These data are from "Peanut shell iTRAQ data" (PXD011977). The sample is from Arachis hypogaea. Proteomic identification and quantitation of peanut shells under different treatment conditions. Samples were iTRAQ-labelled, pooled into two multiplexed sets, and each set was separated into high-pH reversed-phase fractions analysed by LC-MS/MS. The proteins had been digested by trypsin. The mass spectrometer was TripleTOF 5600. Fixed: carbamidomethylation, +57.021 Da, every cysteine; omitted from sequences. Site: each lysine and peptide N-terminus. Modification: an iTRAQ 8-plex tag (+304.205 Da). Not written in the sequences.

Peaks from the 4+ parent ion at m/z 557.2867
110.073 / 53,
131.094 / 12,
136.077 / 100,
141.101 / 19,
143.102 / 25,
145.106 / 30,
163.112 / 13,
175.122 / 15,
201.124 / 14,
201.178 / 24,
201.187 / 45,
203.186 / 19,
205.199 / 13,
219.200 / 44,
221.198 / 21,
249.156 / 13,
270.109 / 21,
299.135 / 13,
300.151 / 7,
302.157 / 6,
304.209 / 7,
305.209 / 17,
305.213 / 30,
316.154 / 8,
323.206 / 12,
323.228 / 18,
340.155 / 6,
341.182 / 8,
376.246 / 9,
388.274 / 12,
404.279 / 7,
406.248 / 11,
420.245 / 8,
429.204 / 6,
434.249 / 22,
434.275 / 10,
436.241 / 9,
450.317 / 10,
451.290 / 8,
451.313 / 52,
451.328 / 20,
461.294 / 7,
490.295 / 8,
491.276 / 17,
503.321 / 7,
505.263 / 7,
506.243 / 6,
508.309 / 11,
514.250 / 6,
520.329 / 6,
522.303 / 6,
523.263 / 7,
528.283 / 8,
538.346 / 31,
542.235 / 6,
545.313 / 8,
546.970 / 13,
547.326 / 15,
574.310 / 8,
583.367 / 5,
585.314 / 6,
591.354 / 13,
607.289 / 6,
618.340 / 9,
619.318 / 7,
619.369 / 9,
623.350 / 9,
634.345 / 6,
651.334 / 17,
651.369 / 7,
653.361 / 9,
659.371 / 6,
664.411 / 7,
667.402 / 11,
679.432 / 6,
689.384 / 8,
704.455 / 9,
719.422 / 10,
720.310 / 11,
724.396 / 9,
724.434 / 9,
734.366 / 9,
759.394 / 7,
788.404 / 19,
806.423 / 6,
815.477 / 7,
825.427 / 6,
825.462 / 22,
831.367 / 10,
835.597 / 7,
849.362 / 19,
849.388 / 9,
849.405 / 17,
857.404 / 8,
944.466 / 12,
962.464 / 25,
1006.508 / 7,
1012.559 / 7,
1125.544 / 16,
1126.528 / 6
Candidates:
#1 EGQN[Deamidated]DIYYITGESK	85%
#2 EGQ[Deamidated]NDIYYITGESK	15%
Mods: deamidation on N4
Formula: C84[13C]14H152N22[15N]2O34
Explained intensity: 27%
Bonds covered: 10 of 13
Neutral mass: 2225.118 Da
Residues the ladder does not order: Q3-N4, Y8-I9, T10-G11
Fragment matches (best match):
mz,ion
136.077,Imm-Y
451.313,y1
538.346,y2
305.213,intact tag
962.464,b6
825.462,y5
434.249,b1
491.276,b2
1125.544,b7
944.466,b6-H2O
667.402,y3
831.367,b5-H2O
849.388,b5
734.366,b4
689.384,y9++